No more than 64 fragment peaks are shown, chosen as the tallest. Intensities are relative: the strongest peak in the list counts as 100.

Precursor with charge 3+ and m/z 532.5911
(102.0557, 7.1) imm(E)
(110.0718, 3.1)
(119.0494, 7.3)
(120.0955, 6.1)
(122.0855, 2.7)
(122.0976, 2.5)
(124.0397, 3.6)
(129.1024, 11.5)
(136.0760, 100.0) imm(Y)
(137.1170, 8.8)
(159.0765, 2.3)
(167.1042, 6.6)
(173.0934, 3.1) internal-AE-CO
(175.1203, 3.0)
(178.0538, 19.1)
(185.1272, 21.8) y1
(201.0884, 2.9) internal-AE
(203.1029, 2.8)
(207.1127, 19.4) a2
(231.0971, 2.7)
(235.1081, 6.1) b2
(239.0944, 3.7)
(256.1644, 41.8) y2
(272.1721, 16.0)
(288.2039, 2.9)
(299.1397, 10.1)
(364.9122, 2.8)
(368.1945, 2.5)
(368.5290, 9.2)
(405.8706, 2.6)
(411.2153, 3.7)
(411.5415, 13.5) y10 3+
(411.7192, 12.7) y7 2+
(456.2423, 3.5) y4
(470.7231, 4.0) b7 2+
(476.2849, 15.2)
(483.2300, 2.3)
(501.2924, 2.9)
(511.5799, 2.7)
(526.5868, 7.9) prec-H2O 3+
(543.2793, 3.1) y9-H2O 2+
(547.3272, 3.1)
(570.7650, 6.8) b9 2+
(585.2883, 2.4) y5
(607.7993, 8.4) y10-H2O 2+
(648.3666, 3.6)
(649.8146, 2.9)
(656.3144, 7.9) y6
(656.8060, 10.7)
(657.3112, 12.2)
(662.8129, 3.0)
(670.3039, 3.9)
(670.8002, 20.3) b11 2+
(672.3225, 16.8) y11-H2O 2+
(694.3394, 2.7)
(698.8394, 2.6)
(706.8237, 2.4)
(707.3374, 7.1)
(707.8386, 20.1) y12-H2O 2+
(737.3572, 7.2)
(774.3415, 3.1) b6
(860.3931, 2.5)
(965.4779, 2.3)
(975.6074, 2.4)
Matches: {"YAEER[+10.0083]DR[+10.0083]AEAEAR[+10.0083]": "99%"}
Calculated mass: 1594.7478 Da | Precursor error: +2.3 ppm | Matched intensity: 59% | Bonds covered: 8 of 12 | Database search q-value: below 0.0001 | Order not fixed by the main ion series: Y1-A2, E4-D6, A10-E11

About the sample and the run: SILAC-labeled Huh7.5 cells, biotin labeling, streptavidin pull-down of mixed light/heavy lysates, SDS-PAGE and in-gel trypsin digestion; nanoAcquity C18 60 min gradient, Q Exactive DDA top15 HCD. The sample: organism: Homo sapiens; hepatitis C virus; strain: Huh7.5; material: cell lysate streptavidin pull-down; extract: biotinylated proteins, streptavidin enrichment, in-gel trypsin digest. Cleavage enzyme: trypsin. Instrument: Q Exactive, HCD.